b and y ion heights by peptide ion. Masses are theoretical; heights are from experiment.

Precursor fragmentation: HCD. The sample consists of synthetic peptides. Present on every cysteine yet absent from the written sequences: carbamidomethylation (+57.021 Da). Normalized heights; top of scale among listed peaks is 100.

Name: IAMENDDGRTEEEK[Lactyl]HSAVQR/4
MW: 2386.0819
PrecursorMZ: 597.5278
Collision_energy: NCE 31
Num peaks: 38
175.12 12 y1+
185.13 69 b2+
233.13 1 y6+++
280.66 1 y5++
303.18 2 y2+
316.17 3 b3+
349.19 28 y6++
402.25 4 y3+
428.88 1 y10+++
445.21 1 b4+
449.25 21 y7++
473.28 14 y4+
513.77 4 y8++
533.60 16 y13+++
560.32 39 y5+
571.94 4 y14+++
578.29 5 y9++
609.93 1 b15+++
610.29 5 y15+++
642.81 2 y10++
648.30 24 y16+++
691.31 46 y17+++
693.34 3 y11++
697.37 22 y6+
734.99 100 y18+++
738.33 3 b19+++
758.67 98 y19+++
771.39 1 y12++
799.90 21 y13++
846.33 1 b8+
857.41 12 y14++
897.49 4 y7+
914.92 8 y15++
971.95 31 y16++
1026.53 3 y8+
1036.47 23 y17++
1042.96 1 b18++
1155.58 2 y9+

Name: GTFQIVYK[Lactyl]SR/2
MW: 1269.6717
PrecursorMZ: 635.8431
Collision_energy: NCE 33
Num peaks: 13
159.08 5 b2+
175.12 25 y1+
262.15 15 y2+
306.14 4 b3+
362.70 1 y5++
434.20 8 b4+
462.27 16 y3+
547.29 1 b5+
625.33 57 y4+
724.40 100 y5+
837.48 64 y6+
965.54 26 y7+
1112.61 5 y8+

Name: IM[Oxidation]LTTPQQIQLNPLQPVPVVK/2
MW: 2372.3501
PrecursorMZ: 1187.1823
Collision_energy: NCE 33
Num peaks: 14
147.11 8 y1+
246.18 18 y2+
261.13 70 b2+
374.21 24 b3+
442.30 100 y4+
475.26 10 b4+
638.42 63 y6+
976.62 55 y9+
1090.66 25 y10+
1203.75 16 y11+
1331.80 23 y12+
1444.89 11 y13+
1572.95 8 y14+
1798.06 34 y16+

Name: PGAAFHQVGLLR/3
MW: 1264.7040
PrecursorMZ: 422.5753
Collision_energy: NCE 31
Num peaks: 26
155.08 49 b2+
175.12 81 y1+
226.12 23 b3+
288.20 21 y2+
297.16 16 b4+
343.22 10 y6++
355.17 57 b7++
401.29 5 y3+
404.71 2 b8++
411.75 48 y7++
433.22 9 b9++
444.22 22 b5+
458.31 99 y4+
485.29 25 y8++
520.80 23 y9++
546.30 1 b11++
556.32 36 y10++
557.38 100 y5+
581.28 41 b6+
584.83 70 y11++
685.44 68 y6+
709.34 1 b7+
822.49 38 y7+
969.56 5 y8+
978.52 1 b10+
1040.60 3 y9+

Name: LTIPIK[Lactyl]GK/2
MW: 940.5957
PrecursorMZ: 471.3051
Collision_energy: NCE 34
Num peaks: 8
147.11 31 y1+
204.13 2 y2+
215.14 3 b2+
404.25 74 y3+
425.28 7 b4+
517.33 100 y4+
538.36 5 b5+
614.39 2 y5+